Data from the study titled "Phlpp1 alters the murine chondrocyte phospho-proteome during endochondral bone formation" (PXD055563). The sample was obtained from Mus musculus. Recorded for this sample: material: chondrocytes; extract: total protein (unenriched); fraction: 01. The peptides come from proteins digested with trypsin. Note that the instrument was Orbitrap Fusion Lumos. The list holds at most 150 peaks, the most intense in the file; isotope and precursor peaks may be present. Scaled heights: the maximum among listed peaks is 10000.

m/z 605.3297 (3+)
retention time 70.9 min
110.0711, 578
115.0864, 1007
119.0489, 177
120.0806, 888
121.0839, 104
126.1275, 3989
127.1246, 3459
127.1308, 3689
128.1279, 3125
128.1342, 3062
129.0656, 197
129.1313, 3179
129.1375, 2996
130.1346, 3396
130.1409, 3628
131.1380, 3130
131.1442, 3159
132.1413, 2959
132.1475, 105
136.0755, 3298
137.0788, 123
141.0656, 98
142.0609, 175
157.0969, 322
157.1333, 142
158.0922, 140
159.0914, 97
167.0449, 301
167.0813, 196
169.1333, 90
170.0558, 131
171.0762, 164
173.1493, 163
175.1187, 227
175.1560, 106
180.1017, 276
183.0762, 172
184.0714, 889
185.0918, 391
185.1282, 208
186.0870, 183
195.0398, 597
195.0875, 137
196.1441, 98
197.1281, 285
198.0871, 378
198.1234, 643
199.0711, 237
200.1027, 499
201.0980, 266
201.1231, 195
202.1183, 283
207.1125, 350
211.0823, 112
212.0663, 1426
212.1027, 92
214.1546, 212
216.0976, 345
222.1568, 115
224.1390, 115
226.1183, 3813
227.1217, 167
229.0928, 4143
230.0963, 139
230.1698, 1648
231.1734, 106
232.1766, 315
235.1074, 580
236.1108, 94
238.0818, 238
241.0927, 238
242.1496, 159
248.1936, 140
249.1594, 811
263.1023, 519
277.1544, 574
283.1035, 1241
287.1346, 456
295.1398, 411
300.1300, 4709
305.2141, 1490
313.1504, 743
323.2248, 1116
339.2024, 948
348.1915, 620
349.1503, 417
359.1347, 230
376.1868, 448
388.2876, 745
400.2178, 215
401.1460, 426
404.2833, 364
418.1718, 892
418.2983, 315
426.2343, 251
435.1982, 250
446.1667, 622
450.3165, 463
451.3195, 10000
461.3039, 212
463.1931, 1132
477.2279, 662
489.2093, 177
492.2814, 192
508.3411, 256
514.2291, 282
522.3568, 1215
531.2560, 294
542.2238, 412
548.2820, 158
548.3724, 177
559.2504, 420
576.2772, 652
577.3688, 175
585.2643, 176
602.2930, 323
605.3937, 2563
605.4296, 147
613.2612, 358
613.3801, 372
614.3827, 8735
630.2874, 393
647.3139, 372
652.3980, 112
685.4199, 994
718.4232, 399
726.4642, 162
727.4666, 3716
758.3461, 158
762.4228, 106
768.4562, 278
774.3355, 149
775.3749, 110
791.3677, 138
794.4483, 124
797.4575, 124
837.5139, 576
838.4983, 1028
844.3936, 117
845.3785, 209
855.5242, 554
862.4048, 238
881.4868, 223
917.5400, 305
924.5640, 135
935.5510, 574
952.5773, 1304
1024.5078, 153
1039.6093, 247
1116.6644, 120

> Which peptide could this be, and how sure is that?
#1 NNAYLAQSPQLYK[TMTpro] (confidence 0.99)

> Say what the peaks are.
y1 (451.3195), y2 (614.3827), b3 (300.1300), b2 (229.0928), reporter (126.1275), int(PQ) (226.1183), y3 (727.4666), reporter (127.1308), reporter (130.1409), reporter (127.1246), reporter (130.1346), imm(Y) (136.0755), reporter (129.1313), reporter (131.1442), reporter (131.1380), reporter (128.1279), reporter (128.1342), reporter (129.1375), reporter (132.1413), whole tag (305.2141), b2-NH3 (212.0663), y5 (952.5773), b3-NH3 (283.1035), b4 (463.1931), y4-NH3 (838.4983), int(PQL) (339.2024), int(YL-CO) (249.1594), int(QSP) (313.1504), b5 (576.2772), int(PQ-CO) (198.1234), b4-NH3 (446.1667), int(AYL) (348.1915), int(AY) (235.1074), y4-H2O (837.5139), int(YL) (277.1544), y5-NH3 (935.5510), y4 (855.5242), int(AQ) (200.1027), int(AQS) (287.1346), b5-NH3 (559.2504), int(NAY) (349.1503), int(QSP-H2O) (295.1398), b6-NH3 (630.2874), int(SP) (185.0918), int(QS-H2O) (198.0871), b6 (647.3139), int(AY-CO) (207.1125), int(QS) (216.0976), int(SP-CO) (157.0969), a2 (201.0980), int(SPQL) (426.2343), a4 (435.1982), y6 (1039.6093), b8 (862.4048), int(LAQS) (400.2178), int(QL-CO) (214.1546), b8-NH3 (845.3785), int(LA) (185.1282), int(SP-H2O) (167.0813), int(NA) (186.0870), int(PQ) 13C (227.1217), int(QL) (242.1496), a5 (548.2820), b7-NH3 (758.3461), int(LA-CO) (157.1333), int(NA-CO) (158.0922), b2 13C (230.0963), imm(Y) 13C (137.0788), b8-H2O (844.3936), b2-H2O (211.0823), b7 (775.3749), reporter (132.1475), int(AY) 13C (236.1108)

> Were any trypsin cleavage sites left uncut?
Zero.